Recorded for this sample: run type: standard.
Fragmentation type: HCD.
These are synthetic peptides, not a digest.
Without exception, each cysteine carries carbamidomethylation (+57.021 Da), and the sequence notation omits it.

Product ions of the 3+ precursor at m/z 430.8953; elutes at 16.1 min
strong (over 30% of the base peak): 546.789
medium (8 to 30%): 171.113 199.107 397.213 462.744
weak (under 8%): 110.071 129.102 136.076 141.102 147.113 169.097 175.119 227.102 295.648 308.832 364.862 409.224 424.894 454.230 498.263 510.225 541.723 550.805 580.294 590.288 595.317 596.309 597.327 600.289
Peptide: TPPAPARPPCAR, 99%
PTMs: only the fixed ones
Molecular formula: C55H91N19O15S
Theoretical neutral mass: 1289.6663 Da
Precursor mass error: -1.7 ppm
Matched intensity: 87%
Bonds covered: 6 of 11
Neutral mass: 1289.664 Da
Interpreted peaks: 141.102 -> internal PA-CO, 169.097 -> internal PA, 171.113 -> a2, 175.119 -> y1, 199.107 -> b2, 364.862 -> y10+++, 397.213 -> y11+++, 424.894 -> parent-H2O+++, 454.230 -> y8-NH3++, 462.744 -> y8++, 498.263 -> y9++, 546.789 -> y10++, 595.317 -> y11++, 600.289 -> y5